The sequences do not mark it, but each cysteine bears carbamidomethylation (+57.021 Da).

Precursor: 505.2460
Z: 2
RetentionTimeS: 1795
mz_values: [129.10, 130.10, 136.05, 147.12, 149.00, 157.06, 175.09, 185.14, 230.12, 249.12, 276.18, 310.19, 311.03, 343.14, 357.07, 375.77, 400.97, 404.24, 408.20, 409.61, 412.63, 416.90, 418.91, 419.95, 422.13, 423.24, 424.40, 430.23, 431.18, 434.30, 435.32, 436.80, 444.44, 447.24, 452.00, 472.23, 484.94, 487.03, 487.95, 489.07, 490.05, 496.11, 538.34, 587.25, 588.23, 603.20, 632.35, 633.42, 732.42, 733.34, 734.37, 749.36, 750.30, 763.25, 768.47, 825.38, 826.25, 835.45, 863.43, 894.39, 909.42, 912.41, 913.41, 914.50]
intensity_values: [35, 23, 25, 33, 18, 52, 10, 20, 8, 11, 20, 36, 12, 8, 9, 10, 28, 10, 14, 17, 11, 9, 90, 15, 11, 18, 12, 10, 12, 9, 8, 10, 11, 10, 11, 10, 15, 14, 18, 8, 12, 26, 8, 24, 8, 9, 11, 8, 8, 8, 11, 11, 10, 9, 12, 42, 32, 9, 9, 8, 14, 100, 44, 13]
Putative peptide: PSGTEDIYK
Probability correct: 99%
Modified residues: none; Molecular formula: C44H68N10O17; Calculated mass: 1008.4764 Da; Error: +1.0 ppm; Share of listed intensity explained: 42%; Bonds covered: 8 of 8; Stretches of unproven order: none
Assignments: 129.10 -> y1-H2O; 136.05 -> imm Y; 147.12 -> y1; 157.06 -> a2; 185.14 -> b2; 310.19 -> y2; 343.14 -> b4; 423.24 -> y3; 472.23 -> b5; 538.34 -> y4; 587.25 -> b6; 588.23 -> b6 isotope; 768.47 -> y6; 825.38 -> y7; 863.43 -> b8; 894.39 -> y8-H2O; 912.41 -> y8; 913.41 -> y8 isotope

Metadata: The peptides come from proteins digested with trypsin. MS instrument: Orbitrap Fusion | fragmentation: HCD. Expect fragment mass errors of up to 0.5 m/z.